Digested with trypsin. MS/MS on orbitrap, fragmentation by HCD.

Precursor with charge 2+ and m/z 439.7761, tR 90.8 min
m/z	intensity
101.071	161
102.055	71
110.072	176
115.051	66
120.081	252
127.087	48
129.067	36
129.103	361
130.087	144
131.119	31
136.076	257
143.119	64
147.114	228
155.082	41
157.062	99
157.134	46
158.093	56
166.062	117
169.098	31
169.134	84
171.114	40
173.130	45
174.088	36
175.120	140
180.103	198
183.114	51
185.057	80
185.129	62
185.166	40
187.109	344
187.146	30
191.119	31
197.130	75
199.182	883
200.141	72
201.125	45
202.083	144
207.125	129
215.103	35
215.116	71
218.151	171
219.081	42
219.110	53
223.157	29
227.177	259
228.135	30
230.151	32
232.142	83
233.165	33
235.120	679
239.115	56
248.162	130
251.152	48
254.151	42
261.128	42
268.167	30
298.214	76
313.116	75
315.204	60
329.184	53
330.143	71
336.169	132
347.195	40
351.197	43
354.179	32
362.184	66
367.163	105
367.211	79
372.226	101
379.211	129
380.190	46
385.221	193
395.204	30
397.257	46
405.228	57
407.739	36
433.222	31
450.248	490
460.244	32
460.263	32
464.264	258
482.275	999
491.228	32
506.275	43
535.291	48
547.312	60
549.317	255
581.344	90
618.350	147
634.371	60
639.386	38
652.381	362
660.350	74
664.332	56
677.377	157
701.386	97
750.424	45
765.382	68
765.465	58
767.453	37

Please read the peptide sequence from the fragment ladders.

The precursor ion (m/z 439.7761, charge 2+) has a neutral mass of 877.538 Da.

The y series goes from the C-terminus, and its starting value is water plus a proton (19.018):
y1 147.114: +128.096 = K
y2 248.162: +101.048 = T
y3 385.221: +137.059 = H
y4 482.275: +97.054 = P
y5 581.344: +99.069 = V
y6 652.381: +71.037 = A
y7 765.465: +113.084 = L/I
From the last y ion to the whole peptide (MH+): 113.08 = L/I

Start at 1.007 (a proton) and follow the b series from the N-terminus:
b2 227.177: +226.170 = possibly L/I + L/I
b3 298.214: +71.037 = A

Match: LIAVPHTK, calculated mass 877.539 Da. These steps cannot tell L from I.

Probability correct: 99%
Peak labels:
mz,ion
147.114,y1
248.162,y2
385.221,y3
482.275,y4
581.344,y5
652.381,y6
765.465,y7
227.177,b2
298.214,b3
129.103,y1-H2O
130.087,y1-NH3
230.151,y2-H2O
367.211,y3-H2O
464.264,y4-H2O
634.371,y6-H2O
199.182,a2
268.167,int. AVP
336.169,int. PHT
405.228,int. AVPH
110.072,imm. H